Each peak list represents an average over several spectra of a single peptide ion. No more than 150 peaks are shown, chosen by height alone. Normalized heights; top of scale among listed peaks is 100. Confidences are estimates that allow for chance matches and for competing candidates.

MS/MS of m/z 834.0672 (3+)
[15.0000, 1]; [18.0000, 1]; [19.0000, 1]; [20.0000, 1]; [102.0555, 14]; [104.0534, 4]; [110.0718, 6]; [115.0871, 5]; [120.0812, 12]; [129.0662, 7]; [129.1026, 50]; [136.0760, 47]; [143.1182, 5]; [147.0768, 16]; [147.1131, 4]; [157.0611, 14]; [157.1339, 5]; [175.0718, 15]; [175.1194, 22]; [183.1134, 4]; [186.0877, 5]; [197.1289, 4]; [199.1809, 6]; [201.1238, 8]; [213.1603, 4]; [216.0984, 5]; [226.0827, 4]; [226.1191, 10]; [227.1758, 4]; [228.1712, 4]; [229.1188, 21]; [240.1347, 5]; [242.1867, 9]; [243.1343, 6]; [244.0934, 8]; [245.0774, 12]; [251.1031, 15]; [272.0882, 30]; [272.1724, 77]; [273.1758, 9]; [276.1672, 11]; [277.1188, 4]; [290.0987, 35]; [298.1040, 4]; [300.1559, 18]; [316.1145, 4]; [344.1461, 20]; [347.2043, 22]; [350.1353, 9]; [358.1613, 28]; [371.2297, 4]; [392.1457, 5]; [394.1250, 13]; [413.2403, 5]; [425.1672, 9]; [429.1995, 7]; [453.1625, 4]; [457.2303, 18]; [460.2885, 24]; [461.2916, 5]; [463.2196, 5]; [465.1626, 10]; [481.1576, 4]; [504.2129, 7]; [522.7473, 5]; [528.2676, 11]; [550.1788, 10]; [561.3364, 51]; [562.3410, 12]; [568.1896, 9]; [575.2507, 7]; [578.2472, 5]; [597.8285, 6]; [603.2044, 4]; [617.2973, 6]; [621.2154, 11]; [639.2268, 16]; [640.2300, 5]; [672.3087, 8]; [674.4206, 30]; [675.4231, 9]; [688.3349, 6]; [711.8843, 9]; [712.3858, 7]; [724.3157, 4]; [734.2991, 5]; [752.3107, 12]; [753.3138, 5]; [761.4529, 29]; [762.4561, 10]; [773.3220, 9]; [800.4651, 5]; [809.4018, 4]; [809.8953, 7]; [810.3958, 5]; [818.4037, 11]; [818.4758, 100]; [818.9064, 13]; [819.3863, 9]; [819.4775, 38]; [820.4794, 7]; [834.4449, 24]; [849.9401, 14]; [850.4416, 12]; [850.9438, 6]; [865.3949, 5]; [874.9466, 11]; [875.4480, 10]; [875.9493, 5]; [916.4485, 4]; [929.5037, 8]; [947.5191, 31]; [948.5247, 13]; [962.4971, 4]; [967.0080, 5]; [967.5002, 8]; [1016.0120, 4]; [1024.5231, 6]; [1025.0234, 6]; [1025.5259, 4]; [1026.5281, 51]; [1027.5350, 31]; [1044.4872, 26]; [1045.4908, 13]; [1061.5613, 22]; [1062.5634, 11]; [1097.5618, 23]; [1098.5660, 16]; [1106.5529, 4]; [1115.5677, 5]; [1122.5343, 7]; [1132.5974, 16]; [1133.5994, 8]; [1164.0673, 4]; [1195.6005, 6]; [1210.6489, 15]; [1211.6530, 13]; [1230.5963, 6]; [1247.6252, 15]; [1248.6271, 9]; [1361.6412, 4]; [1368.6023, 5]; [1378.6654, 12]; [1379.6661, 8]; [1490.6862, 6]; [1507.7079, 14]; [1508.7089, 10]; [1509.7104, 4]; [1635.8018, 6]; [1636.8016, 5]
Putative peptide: SSDYDAIIKEMDANEGSLTLATR [99%]
Formula: C104H170N28O41S; Explained intensity: 61%
Fragment matches: 102.0555 -> immonium E; 104.0534 -> immonium M; 136.0760 -> immonium Y; 147.0768 -> a2+; 157.0611 -> b2-H2O+; 175.0718 -> b2+; 175.1194 -> y1+; 183.1134 -> internal SL-H2O; 186.0877 -> internal AN; 199.1809 -> internal II-CO; 201.1238 -> internal SL; 216.0984 -> internal NE-CO; 226.0827 -> internal NE-H2O; 227.1758 -> internal II; 242.1867 -> internal IK; 244.0934 -> internal NE; 272.0882 -> b3-H2O+; 276.1672 -> y2+; 290.0987 -> b3+; 300.1559 -> internal DAI; 347.2043 -> y3+; 350.1353 -> internal YDA; 371.2297 -> internal IKE; 394.1250 -> internal DYD; 413.2403 -> internal DAII; 425.1672 -> a4+; 453.1625 -> b4+; 460.2885 -> y4+; 461.2916 -> y4+ iso1; 463.2196 -> internal YDAI; 465.1626 -> internal DYDA; 481.1576 -> internal SDYD; 504.2129 -> internal KEMD; 550.1788 -> b5-H2O+; 561.3364 -> y5+; 562.3410 -> y5+ iso1; 568.1896 -> b5+; 621.2154 -> b6-H2O+; 639.2268 -> b6+; 640.2300 -> b6+ iso1; 674.4206 -> y6+; 675.4231 -> y6+ iso1; 724.3157 -> a7+; 734.2991 -> b7-H2O+; 752.3107 -> b7+; 753.3138 -> b7+ iso1; 761.4529 -> y7+; 762.4561 -> y7+ iso1; 800.4651 -> y8-H2O+; 809.4018 -> y15-H2O++; 809.8953 -> y15-NH3++; 810.3958 -> y15-NH3++ iso1; 818.4037 -> y15++; 818.4758 -> y8+; 818.9064 -> y15++ iso1; 819.4775 -> y8+ iso1; 820.4794 -> y8+ iso2; 865.3949 -> b8+; 874.9466 -> y16++; 875.4480 -> y16++ iso1; 875.9493 -> y16++ iso2; 929.5037 -> y9-H2O+; 947.5191 -> y9+; 948.5247 -> y9+ iso1; 967.0080 -> y18++; 967.5002 -> y18++ iso1; 1016.0120 -> y19-NH3++; 1024.5231 -> y19++; 1025.0234 -> y19++ iso1; 1025.5259 -> y19++ iso2; 1061.5613 -> y10+; 1062.5634 -> y10+ iso1; 1115.5677 -> y11-NH3+; 1122.5343 -> b10+; 1132.5974 -> y11+; 1133.5994 -> y11+ iso1; 1230.5963 -> y12-NH3+; 1247.6252 -> y12+; 1248.6271 -> y12+ iso1; 1361.6412 -> y13-NH3+; 1368.6023 -> b12+; 1378.6654 -> y13+; 1379.6661 -> y13+ iso1; 1490.6862 -> y14-NH3+; 1507.7079 -> y14+; 1508.7089 -> y14+ iso1; 1509.7104 -> y14+ iso2; 1635.8018 -> y15+; 1636.8016 -> y15+ iso1

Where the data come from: Taxonomy: Escherichia coli. Fragmentation used: HCD.